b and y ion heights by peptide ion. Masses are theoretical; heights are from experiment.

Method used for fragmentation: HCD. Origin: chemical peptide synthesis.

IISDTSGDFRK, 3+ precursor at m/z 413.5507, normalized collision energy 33
147.113 64 y1
225.645 3 y3²⁺
227.175 12 b2
303.214 5 y2
311.669 4 y5²⁺
355.185 17 y6²⁺
405.709 27 y7²⁺
450.282 100 y3
463.222 10 y8²⁺
506.738 21 y9²⁺
563.280 5 y10²⁺
565.309 13 y4
622.331 58 y5
709.363 85 y6
810.410 56 y7
925.437 18 y8
1012.469 29 y9

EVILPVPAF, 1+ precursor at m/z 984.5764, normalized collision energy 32
229.118 31 b2
237.123 4 y2
334.176 100 y3
342.202 53 b3
433.245 3 y4
455.286 11 b4
530.297 12 y5
552.339 12 b5
643.381 4 y6
651.408 4 b6

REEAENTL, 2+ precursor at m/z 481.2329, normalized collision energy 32
132.102 29 y1
233.150 19 y2
286.151 6 b2
415.194 27 b3
415.686 10 b7²⁺
486.231 54 b4
615.273 97 b5
729.316 100 b6
830.364 27 b7

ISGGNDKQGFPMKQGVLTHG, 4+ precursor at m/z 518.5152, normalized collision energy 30
201.123 13 b2
213.098 21 y2
314.146 8 y3
356.193 1 y7²⁺
420.240 7 y8²⁺
427.230 7 y4
509.942 1 y14³⁺
526.298 2 y5
534.287 27 y10²⁺
548.284 2 y15³⁺
583.320 11 y6
586.298 4 y16³⁺
586.638 2 b17³⁺
605.305 6 y17³⁺
607.821 2 y11²⁺
624.312 41 y18³⁺
636.332 4 y12²⁺
653.323 100 y19³⁺
700.361 6 y13²⁺
711.378 9 y7
764.409 3 y14²⁺
821.922 2 y15²⁺
822.912 2 b16²⁺
839.473 6 y8
970.514 2 y9
1067.567 4 y10

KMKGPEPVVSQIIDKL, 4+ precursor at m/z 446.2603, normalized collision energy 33
132.102 23 y1
244.658 9 y4²⁺
260.143 5 b2
260.197 74 y2
301.200 5 y5²⁺
336.181 3 b6²⁺
375.224 63 y3
384.707 25 b7²⁺
388.238 3 b3
434.241 100 b8²⁺
483.776 43 b9²⁺
488.308 69 y4
527.292 15 b10²⁺
591.321 11 b11²⁺
601.392 25 y5
671.354 15 b6
768.407 2 b7
867.476 12 b8
966.544 5 b9
1053.576 2 b10